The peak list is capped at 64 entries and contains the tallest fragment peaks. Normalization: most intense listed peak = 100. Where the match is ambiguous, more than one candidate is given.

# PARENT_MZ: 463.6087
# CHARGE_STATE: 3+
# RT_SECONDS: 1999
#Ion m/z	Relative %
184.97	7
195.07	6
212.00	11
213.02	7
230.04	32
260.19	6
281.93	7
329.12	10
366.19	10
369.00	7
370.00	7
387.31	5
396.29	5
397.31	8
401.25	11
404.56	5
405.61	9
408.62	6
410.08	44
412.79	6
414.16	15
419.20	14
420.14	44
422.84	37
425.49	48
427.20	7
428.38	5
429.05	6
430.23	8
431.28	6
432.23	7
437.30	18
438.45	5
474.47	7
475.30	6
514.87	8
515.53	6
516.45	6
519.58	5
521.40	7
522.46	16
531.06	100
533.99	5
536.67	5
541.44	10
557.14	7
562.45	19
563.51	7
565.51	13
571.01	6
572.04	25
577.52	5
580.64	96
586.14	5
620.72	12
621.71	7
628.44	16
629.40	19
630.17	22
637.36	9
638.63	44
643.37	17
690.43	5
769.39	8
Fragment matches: 531.06: y(9) 2+; 580.64: y(10) 2+; 425.49: y(11) 3+; 410.08: y(7) 2+; 420.14: b(11) 3+; 230.04: b(2); 629.40: b(11) 2+; 562.45: y(5); 628.44: y(11)-H2O 2+; 565.51: b(10) 2+; 212.00: b(2)-H2O; 329.12: b(3); 637.36: y(11) 2+; 563.51: y(5) M+1; 474.47: y(8) 2+; 260.19: y(2); 690.43: y(6)
Shortlist:
  DNVLEKKSSKKL (high, 99%)
Modified residues: none | Monoisotopic mass: 1387.8035 Da | Backbone bonds with an ion: 9 of 11 | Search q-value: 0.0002 | Protein: eIF-2-alpha kinase activator gcn1 (gcn1, Q10105) | Species: Schizosaccharomyces pombe | Measured neutral mass: 1387.804 Da | Residues the ladder does not order: S8-K10

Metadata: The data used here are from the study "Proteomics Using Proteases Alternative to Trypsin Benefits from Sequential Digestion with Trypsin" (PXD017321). Sample: Schizosaccharomyces pombe OY26. Experimental condition: strain: oy26; material: whole cell lysate; extract: in-gel digest with AspN. The protease here was Asp-N. Spectra from LTQ Orbitrap Elite, fragmentation method CID. Fragment m/z values are accurate only to about 0.5.